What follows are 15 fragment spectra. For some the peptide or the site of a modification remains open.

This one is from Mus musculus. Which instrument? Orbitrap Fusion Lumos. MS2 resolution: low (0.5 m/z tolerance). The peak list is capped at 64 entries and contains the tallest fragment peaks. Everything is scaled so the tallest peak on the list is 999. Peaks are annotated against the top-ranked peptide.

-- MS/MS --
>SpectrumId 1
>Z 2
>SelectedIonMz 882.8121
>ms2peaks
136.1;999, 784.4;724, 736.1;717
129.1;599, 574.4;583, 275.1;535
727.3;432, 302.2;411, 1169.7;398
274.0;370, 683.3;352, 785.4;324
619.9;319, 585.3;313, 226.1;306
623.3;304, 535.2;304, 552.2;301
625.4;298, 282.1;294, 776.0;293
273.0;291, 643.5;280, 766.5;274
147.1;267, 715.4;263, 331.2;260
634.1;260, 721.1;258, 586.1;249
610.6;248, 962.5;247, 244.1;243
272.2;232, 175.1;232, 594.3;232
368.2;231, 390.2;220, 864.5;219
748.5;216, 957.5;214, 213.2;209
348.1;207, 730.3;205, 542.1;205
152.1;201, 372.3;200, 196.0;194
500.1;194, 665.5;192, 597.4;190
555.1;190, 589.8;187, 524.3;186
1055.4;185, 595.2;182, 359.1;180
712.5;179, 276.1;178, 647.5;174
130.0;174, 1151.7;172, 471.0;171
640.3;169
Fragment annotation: 129.1 = y1-18; 136.1 = imm. Y; 147.1 = y1; 275.1 = y2; 331.2 = b2; 372.3 = y3-18; 390.2 = y3; 574.4 = y5; 585.3 = y11-98(2+); 643.5 = y6-98; 957.5 = y9-98; 1055.4 = y9; 1169.7 = y11-98
Peptide matches: {"S[Phospho]YS[Phospho]PDGKES[Phospho]PSDKK": 0.70, "SY[Phospho]S[Phospho]PDGKES[Phospho]PSDKK": 0.25}
The peaks do not settle the modification site.
Measured neutral mass: 1763.610 Da

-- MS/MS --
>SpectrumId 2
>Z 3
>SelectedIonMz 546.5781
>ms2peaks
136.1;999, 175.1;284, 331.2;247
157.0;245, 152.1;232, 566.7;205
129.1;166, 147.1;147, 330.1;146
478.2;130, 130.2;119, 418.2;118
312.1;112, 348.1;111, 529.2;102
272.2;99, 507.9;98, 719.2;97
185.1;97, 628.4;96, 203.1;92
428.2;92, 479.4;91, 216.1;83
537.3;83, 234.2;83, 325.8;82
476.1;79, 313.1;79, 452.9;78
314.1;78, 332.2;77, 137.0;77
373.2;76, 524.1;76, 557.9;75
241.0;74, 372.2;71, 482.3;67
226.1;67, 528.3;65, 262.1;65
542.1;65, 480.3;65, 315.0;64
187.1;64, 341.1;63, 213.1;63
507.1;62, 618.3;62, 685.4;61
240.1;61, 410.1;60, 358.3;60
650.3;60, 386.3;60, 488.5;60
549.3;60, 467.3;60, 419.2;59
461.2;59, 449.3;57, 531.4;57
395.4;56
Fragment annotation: 129.1 = y1-18; 136.1 = imm. Y; 147.1 = y1; 175.1 = a2; 185.1 = b2-18; 203.1 = b2; 216.1 = y2-18; 234.2 = y2; 272.2 = a3; 331.2 = y3; 418.2 = y4; 428.2 = b8-98(2+); 531.4 = y5; 628.4 = y6; 685.4 = y7
Peptide matches: {"SDPYHAT[Phospho]TGPLSPSK": 0.60, "SDPYHATT[Phospho]GPLSPSK": 0.30}
The peaks do not settle the modification site.
Measured neutral mass: 1636.712 Da

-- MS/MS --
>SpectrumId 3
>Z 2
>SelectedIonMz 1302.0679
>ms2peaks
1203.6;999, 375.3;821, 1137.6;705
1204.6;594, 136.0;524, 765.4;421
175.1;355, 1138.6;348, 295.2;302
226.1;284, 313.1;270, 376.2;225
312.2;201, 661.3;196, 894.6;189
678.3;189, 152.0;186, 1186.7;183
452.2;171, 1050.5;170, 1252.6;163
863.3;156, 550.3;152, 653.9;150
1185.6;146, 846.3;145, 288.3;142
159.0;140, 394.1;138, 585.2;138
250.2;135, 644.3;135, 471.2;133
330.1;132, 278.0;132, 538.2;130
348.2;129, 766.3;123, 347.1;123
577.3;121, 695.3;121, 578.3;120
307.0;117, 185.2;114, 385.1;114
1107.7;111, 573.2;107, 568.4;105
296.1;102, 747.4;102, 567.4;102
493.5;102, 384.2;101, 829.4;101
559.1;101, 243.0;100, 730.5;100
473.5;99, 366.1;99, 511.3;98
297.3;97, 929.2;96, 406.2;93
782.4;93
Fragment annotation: none made
Peptide matches: no confident match
Measured neutral mass: 2602.121 Da

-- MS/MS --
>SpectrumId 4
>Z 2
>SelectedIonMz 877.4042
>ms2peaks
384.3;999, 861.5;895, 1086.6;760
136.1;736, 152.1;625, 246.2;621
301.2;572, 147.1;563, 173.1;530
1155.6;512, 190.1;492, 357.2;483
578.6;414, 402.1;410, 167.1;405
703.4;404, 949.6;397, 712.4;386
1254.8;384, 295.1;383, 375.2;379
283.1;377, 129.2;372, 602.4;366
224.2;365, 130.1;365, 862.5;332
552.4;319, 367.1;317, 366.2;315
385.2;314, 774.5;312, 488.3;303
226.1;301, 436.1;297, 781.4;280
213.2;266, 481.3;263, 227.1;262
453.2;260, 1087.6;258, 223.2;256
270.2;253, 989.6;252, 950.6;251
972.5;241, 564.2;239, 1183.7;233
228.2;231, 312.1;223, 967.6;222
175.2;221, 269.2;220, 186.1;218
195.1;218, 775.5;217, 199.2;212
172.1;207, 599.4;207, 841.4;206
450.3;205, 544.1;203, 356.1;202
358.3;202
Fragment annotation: 129.2 = y1-18; 147.1 = y1; 173.1 = b2; 246.2 = y2; 283.1 = b3-18; 301.2 = b3; 375.2 = y3; 384.3 = b4-18; 385.2 = b4-18 iso1; 402.1 = b4; 488.3 = y4; 544.1 = y10(2+); 578.6 = y11-98(2+); 602.4 = y5; 703.4 = y6; 774.5 = y7; 861.5 = y8; 862.5 = y8 iso1; 972.5 = y9-17; 989.6 = y9; 1086.6 = y10; 1087.6 = y10 iso1; 1155.6 = y11-98
Peptide matches: {"DGQTVS[Phospho]PQSATNLEVK": 0.99}
PTMs: phosphorylation on S6
Mass error: +0.4 ppm
Intensity explained: 46%
Measured neutral mass: 1752.794 Da

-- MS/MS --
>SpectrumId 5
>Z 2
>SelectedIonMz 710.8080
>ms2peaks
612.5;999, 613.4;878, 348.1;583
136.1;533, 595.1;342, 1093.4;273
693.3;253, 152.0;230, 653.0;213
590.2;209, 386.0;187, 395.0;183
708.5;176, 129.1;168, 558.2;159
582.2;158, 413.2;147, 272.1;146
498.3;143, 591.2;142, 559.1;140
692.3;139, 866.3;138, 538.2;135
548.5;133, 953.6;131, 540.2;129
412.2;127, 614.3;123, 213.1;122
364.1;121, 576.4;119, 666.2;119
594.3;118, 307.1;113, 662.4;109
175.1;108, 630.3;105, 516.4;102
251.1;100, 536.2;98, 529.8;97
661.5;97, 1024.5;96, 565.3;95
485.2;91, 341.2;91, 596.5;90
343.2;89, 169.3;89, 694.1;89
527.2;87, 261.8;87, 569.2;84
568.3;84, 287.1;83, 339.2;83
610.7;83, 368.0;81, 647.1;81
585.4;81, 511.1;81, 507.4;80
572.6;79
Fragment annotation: 175.1 = y1; 213.1 = b2-17; 527.2 = a5; 538.2 = b5-17; 596.5 = y12(2+); 708.5 = y7; 866.3 = y9; 953.6 = y10; 1024.5 = y11; 1093.4 = y12-98
Peptide matches: {"KTS[Phospho]ASSASASNSSR": 0.85, "KT[Phospho]SASSASASNSSR": 0.10}
The peaks do not settle the modification site.
PTMs: phosphorylation on S3
Mass error: +1.6 ppm
Intensity explained: 13%
Measured neutral mass: 1419.601 Da

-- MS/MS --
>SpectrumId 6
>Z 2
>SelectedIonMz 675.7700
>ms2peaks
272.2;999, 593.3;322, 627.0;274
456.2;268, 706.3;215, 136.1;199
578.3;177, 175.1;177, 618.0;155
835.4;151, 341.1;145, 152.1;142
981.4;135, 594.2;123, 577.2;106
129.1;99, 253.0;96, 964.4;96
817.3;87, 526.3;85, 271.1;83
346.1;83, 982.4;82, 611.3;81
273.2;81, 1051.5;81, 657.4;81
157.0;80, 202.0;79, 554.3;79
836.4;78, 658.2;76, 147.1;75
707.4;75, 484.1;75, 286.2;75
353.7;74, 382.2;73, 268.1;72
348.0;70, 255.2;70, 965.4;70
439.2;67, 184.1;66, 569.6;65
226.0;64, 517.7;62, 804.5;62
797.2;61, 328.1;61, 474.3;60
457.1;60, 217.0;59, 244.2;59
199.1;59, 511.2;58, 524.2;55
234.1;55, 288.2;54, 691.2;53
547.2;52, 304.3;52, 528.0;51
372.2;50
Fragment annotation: 157.0 = y1-18; 175.1 = y1; 184.1 = b3-18; 202.0 = b3; 255.2 = y2-17; 271.1 = b4-18; 272.2 = y2; 341.1 = y3-98; 353.7 = y6-98(2+); 439.2 = y3; 456.2 = y4-98; 457.1 = y4-98 iso1; 526.3 = y9-98(2+); 547.2 = b6; 554.3 = y4; 593.3 = y5-98; 594.2 = y5-98 iso1; 627.0 = p-98(2+); 691.2 = y5; 706.3 = y6-98; 707.4 = y6-98 iso1; 797.2 = b8; 804.5 = y6; 835.4 = y7-98; 836.4 = y7-98 iso1; 964.4 = y8-98; 965.4 = y8-98 iso1; 981.4 = b10-98; 982.4 = b10-98 iso1; 1051.5 = y9-98
Peptide matches: {"GGSSEELHDS[Phospho]PR": 0.99}
PTMs: phosphorylation on S10
Mass error: +0.4 ppm
Intensity explained: 61%
Measured neutral mass: 1349.525 Da

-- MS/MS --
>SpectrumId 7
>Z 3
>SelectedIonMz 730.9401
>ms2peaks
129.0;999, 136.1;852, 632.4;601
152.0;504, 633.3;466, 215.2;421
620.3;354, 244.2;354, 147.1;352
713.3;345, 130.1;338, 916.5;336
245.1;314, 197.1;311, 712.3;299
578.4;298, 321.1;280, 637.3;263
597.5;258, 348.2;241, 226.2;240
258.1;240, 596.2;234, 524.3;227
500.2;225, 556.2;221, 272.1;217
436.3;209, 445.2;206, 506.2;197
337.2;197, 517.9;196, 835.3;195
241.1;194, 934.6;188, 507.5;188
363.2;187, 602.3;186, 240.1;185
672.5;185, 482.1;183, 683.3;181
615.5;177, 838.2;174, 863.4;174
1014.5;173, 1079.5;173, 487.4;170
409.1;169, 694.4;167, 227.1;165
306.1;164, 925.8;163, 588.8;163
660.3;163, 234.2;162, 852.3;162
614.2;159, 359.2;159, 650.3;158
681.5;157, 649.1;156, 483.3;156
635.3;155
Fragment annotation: 129.0 = y1-18; 136.1 = imm. Y; 147.1 = y1; 234.2 = y2; 321.1 = y3; 436.3 = y4; 620.3 = y6-98; 637.3 = b5; 835.3 = y14(2+); 863.4 = y8-98
Peptide matches: {"KYDDDIS[Phospho]PSEDKDS[Phospho]DSSK": 0.50, "KY[Phospho]DDDISPSEDKDS[Phospho]DSSK": 0.35, "KYDDDISPS[Phospho]EDKDS[Phospho]DSSK": 0.05}
The peaks do not settle the modification site.
Measured neutral mass: 2189.798 Da

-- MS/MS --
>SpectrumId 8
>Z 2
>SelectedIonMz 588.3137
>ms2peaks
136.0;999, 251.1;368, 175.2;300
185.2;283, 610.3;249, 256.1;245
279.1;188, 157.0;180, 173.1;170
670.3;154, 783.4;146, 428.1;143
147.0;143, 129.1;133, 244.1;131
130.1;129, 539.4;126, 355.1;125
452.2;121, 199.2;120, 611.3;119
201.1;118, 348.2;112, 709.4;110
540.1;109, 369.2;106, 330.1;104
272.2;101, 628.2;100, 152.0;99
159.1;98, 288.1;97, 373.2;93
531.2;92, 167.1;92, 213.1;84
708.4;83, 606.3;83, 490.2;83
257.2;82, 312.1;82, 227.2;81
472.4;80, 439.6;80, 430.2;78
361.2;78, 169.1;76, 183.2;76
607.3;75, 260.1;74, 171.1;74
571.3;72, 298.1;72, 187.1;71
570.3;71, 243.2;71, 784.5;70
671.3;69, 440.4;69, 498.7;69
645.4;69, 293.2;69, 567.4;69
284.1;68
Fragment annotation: 157.0 = a2 or y1-18; 167.1 = b2-18; 175.2 = y1; 185.2 = b2; 256.1 = b3; 369.2 = b4; 373.2 = y3; 539.4 = p-98(2+); 610.3 = y6-98; 708.4 = y6; 709.4 = y7-98
Peptide matches: {"ALALVPGT[Phospho]PTR": 0.98}
PTMs: phosphorylation on T8
Mass error: +1.5 ppm
Intensity explained: 23%
Measured neutral mass: 1174.613 Da

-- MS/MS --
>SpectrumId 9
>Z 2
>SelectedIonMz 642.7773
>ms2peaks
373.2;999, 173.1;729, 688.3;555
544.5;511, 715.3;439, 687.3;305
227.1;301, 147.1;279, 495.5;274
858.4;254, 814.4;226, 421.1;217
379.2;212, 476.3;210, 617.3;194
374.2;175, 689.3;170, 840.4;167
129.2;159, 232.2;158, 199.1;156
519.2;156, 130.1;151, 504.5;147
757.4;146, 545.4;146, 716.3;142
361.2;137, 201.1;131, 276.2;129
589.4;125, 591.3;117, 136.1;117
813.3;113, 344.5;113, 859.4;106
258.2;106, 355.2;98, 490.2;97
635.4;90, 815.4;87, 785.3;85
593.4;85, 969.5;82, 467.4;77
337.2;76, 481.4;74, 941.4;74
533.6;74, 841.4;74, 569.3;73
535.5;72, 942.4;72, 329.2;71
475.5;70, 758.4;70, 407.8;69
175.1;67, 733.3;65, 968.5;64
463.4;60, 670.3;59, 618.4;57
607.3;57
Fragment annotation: 173.1 = a2; 175.1 = y1; 201.1 = b2; 232.2 = y2; 329.2 = b3; 361.2 = y3; 379.2 = y7-98(2+); 490.2 = y4; 569.3 = a5; 591.3 = y5; 670.3 = y6-18; 688.3 = y6; 689.3 = y6 iso1; 757.4 = y7-98; 758.4 = y7-98 iso1; 858.4 = y8-98; 859.4 = y8-98 iso1
Peptide matches: {"SIQTS[Phospho]PTEEGR": 0.95}
PTMs: phosphorylation on S5
Mass error: +0.4 ppm
Intensity explained: 29%
Measured neutral mass: 1283.540 Da

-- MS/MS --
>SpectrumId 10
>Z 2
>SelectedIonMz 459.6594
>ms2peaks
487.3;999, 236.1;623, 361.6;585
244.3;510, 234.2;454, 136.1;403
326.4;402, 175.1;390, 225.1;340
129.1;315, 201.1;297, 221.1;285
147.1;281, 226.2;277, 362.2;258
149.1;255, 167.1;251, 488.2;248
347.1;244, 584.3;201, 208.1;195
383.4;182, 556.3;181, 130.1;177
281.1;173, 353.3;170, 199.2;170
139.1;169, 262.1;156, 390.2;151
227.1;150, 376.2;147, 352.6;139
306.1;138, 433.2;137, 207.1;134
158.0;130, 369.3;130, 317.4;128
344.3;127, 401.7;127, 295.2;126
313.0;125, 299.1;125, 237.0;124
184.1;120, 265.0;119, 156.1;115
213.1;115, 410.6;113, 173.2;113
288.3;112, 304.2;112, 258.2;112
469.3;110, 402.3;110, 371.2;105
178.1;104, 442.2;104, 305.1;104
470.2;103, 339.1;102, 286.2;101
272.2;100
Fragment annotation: 175.1 = y1; 244.3 = y5(2+); 272.2 = y2; 487.3 = y5; 488.2 = y5 iso1; 584.3 = y6
Peptide matches: {"S[Phospho]S[Phospho]PAGSPR": 0.98}
PTMs: phosphorylation on S1 and phosphorylation on S2
Mass error: -0.3 ppm
Intensity explained: 18%
Measured neutral mass: 917.304 Da

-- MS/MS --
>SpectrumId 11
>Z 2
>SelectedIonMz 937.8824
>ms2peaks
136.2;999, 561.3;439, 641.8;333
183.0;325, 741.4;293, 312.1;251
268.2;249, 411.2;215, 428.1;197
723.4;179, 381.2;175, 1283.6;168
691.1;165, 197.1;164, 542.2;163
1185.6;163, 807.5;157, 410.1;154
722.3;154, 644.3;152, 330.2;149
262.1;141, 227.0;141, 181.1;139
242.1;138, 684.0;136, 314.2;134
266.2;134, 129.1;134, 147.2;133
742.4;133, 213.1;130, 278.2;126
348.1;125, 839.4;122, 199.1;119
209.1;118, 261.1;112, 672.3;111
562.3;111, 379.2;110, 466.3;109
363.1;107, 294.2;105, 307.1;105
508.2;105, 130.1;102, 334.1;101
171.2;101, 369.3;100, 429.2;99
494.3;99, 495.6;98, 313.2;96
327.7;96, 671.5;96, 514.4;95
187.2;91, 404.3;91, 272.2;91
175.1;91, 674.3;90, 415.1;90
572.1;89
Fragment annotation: 129.1 = y1-18; 147.2 = y1; 183.0 = b2-18; 262.1 = y2; 314.2 = b3; 363.1 = y3; 494.3 = b5-98; 561.3 = y5; 562.3 = y5 iso1; 641.8 = y12-98(2+); 644.3 = y6-98; 691.1 = y12(2+); 741.4 = y7-98; 807.5 = b8-98; 839.4 = y7; 1185.6 = y11-98; 1283.6 = y11
Peptide matches: {"[Acetyl]-SALT[Phospho]PPTDMPT[Phospho]PTTDK": 0.95}
PTMs: acetylation on the N-terminus, phosphorylation on T4 and phosphorylation on T11
Mass error: +2.4 ppm
Intensity explained: 32%
Measured neutral mass: 1873.750 Da

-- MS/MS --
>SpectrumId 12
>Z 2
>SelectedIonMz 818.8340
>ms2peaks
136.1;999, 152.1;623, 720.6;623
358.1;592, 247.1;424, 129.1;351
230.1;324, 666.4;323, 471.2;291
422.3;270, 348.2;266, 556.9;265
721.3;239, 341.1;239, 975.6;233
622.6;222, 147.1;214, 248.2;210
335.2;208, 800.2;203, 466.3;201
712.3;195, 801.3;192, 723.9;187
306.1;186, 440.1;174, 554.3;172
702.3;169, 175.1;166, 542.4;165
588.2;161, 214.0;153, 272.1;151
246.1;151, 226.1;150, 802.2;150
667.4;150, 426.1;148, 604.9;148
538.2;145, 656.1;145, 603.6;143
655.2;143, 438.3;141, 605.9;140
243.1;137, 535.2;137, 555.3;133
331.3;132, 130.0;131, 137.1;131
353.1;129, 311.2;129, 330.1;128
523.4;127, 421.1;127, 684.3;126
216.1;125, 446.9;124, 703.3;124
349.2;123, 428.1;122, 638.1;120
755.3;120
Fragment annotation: 129.1 = y1-18; 147.1 = y1; 248.2 = y2; 311.2 = b3-18; 335.2 = y3; 422.3 = y4; 438.3 = a4; 466.3 = b4; 523.4 = b5; 535.2 = y5; 684.3 = y6-18; 702.3 = y6
Peptide matches: {"ISQHGGSS[Phospho]TS[Phospho]LSSTK": 0.50, "ISQHGGSST[Phospho]S[Phospho]LSSTK": 0.20, "ISQHGGS[Phospho]STS[Phospho]LSSTK": 0.15, "ISQHGGSS[Phospho]T[Phospho]SLSSTK": 0.05}
The peaks do not settle the modification site.
Measured neutral mass: 1635.653 Da

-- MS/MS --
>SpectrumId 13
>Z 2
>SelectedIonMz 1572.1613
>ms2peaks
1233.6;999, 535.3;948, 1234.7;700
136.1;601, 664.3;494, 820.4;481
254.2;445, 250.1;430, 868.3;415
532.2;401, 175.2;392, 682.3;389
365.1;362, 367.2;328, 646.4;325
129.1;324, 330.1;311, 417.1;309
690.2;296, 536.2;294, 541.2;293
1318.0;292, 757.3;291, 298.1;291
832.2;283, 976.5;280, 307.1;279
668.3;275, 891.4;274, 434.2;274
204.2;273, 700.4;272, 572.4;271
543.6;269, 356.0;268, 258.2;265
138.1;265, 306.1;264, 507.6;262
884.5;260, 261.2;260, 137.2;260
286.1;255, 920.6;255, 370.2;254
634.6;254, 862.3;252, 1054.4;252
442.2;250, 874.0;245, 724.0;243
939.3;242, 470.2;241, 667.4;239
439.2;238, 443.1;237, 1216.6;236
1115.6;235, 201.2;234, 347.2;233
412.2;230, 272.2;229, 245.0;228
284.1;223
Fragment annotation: none made
Peptide matches: unknown
Measured neutral mass: 3142.308 Da

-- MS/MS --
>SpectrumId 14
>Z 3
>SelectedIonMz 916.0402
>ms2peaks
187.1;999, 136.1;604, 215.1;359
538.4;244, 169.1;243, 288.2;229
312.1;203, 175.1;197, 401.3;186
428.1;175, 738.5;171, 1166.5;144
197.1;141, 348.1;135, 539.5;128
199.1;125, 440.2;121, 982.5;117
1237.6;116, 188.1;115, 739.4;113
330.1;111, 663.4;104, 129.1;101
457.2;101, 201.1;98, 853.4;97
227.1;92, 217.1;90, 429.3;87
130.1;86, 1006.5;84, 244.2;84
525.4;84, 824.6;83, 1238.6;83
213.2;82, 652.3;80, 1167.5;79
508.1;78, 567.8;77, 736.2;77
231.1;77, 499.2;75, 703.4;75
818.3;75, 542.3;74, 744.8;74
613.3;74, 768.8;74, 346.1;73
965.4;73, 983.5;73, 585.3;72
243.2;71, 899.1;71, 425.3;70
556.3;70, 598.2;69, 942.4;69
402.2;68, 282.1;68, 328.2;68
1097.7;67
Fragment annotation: 175.1 = y1; 187.1 = a2; 197.1 = b2-18; 201.1 = y3(2+); 215.1 = b2; 288.2 = y2; 328.2 = b6(2+); 401.3 = y3; 402.2 = y3 iso1; 538.4 = y4; 738.5 = y6; 853.4 = y7; 965.4 = b8; 982.5 = y8; 983.5 = y8 iso1; 1097.7 = y9; 1166.5 = y10-98; 1167.5 = y10-98 iso1; 1237.6 = y11-98 or b22-98(2+)
Peptide matches: {"TLEPVDT[Phospho]EEDSDAS[Phospho]DEDSLHLLR": 0.40, "TLEPVDTEEDS[Phospho]DAS[Phospho]DEDSLHLLR": 0.40, "TLEPVDT[Phospho]EEDS[Phospho]DASDEDSLHLLR": 0.05, "T[Phospho]LEPVDTEEDSDAS[Phospho]DEDSLHLLR": 0.05}
The peaks do not settle the modification site.
Measured neutral mass: 2745.099 Da

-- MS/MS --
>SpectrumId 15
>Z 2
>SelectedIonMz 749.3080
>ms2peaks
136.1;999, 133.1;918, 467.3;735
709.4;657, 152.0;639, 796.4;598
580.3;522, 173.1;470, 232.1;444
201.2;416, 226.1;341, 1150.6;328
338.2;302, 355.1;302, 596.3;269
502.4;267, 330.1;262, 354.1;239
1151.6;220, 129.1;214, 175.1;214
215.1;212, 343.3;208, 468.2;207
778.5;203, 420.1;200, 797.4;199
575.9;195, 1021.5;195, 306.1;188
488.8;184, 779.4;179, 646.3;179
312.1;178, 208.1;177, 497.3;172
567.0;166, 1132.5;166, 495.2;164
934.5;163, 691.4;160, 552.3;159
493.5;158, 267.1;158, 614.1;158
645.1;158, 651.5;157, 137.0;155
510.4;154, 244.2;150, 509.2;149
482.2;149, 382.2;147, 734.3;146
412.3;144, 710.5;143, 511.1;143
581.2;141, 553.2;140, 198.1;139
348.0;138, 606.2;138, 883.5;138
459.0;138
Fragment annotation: 133.1 = y1; 173.1 = a2; 201.2 = b2; 215.1 = y2-17; 232.1 = y2; 338.2 = b3; 355.1 = b6(2+); 467.3 = b4; 468.2 = b4 iso1; 552.3 = a5; 580.3 = b5; 581.2 = b5 iso1; 691.4 = b6-18 or y7-98; 709.4 = b6; 710.5 = b6 iso1; 778.5 = b7-18; 796.4 = b7; 797.4 = b7 iso1; 883.5 = b8
Peptide matches: {"ISHELESSS[Phospho]SEVN": 0.65, "ISHELESS[Phospho]SSEVN": 0.20, "ISHELESSSS[Phospho]EVN": 0.10}
The peaks do not settle the modification site.
Measured neutral mass: 1496.601 Da